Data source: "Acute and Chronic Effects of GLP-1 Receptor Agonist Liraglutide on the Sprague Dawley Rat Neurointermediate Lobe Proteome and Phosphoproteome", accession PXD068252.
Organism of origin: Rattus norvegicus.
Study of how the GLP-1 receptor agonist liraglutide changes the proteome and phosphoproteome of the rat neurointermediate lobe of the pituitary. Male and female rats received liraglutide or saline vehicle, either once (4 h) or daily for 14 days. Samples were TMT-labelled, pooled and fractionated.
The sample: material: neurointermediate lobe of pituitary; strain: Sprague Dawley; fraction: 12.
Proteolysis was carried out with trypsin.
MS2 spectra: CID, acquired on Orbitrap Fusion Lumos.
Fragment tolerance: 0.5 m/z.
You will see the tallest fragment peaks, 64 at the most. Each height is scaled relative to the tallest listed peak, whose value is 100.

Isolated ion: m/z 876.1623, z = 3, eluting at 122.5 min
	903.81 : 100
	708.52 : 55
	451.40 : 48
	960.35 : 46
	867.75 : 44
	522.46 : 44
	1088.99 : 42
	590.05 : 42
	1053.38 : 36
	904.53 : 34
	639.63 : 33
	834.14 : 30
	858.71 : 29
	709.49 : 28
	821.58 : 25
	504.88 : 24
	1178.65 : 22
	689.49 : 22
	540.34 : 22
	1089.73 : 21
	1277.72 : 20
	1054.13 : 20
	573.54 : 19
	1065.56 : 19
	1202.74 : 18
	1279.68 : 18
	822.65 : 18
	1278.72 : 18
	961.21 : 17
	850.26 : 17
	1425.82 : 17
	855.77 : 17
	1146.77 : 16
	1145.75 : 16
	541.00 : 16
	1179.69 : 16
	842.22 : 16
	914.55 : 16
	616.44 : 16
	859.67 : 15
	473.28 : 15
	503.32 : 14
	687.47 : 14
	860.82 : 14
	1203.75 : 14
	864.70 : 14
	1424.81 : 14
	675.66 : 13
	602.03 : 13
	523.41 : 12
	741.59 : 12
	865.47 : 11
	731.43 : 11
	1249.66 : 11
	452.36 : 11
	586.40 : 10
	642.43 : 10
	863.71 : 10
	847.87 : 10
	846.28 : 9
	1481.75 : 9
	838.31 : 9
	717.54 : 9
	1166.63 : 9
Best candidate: [TMTpro]-M[Oxidation]NNTNLAVVFGPNLLWAK[TMTpro]
Chance of being right: 0.99
Lower-ranked matches: n/a
Mods: a TMTpro tag on the N-terminus, oxidation on M1 and a TMTpro tag on K18
Elemental formula: C108[13C]14H194N26[15N]4O31S
Monoisotopic mass: 2625.4598 Da
Explained intensity: 52%
Cleavages seen: 8 of 17
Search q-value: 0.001
From protein: Rho GTPase activating protein 1 (Arhgap1, A0A0G2JYR5)
Position in protein: 483-500
Taxon: Rattus norvegicus
Neutral mass: 2625.465 Da
Explained peaks: 451.40 = y1; 522.46 = y2; 708.52 = y3; 821.58 = y4; 1145.75 = y7; 573.54 = y7(2+); 1202.74 = y8; 602.03 = y8(2+); 675.66 = y9(2+); 1178.65 = b8; 590.05 = b8(2+); 1277.72 = b9; 639.63 = b9(2+); 1424.81 = b10; 1481.75 = b11; 741.59 = b11(2+); 903.81 = b14(2+); 960.35 = b15(2+); 1053.38 = b16(2+); 1088.99 = b17(2+); 523.41 = y2+i; 709.49 = y3+i; 1179.69 = b8+i; 1203.75 = y8+i; 1278.72 = b9+i